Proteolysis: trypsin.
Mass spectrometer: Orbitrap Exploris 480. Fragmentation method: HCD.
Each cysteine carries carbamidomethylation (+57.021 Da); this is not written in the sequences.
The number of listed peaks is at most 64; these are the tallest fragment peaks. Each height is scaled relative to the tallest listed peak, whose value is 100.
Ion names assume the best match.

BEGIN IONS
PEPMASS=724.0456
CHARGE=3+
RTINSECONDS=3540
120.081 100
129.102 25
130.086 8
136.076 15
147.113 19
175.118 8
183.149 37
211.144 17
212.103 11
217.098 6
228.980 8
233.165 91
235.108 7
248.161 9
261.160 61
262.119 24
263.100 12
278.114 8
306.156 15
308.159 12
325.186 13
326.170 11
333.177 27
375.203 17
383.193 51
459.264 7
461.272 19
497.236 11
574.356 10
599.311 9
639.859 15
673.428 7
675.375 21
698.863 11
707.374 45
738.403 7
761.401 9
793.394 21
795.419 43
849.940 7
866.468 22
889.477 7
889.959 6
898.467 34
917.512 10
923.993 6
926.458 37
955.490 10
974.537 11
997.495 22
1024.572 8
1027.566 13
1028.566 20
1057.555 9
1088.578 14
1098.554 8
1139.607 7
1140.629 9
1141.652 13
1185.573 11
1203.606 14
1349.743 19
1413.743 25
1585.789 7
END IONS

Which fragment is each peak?
Imm-F (120.081) | y1-H2O (129.102) | y1-NH3 (130.086) | y1 (147.113) | int(PL-CO) (183.149) | int(PL) (211.144) | int(NP) (212.103) | a2 (233.165) | b2 (261.160) | int(FN) (262.119) | int(NPL) (325.186) | int(DPL) (326.170) | y3 (333.177) | b3 (375.203) | int(PLGD) (383.193) | y8 2+ (459.264) | y4 (461.272) | int(PLDNG) (497.236) | y5 (574.356) | y17 3+ (599.311) | y6 (673.428) | y13-CH4SO 2+ (675.375) | y13-NH3 2+ (698.863) | y13 2+ (707.374) | y15-CH4SO 2+ (761.401) | y15 2+ (793.394) | y16 2+ (849.940) | y17-CH4SO 2+ (866.468) | y17-NH3 2+ (889.959) | y17 2+ (898.467) | y8 (917.512) | y18 2+ (955.490) | y9 (974.537) | y10 (1088.578) | y11-CH4SO (1139.607) | y11 (1203.606) | y13-CH4SO (1349.743) | y13 (1413.743) | y15 (1585.789)

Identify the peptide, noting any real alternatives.
IFNPLGDPLDNGPM[+15.9949]VIKGEK
Confidence: 0.99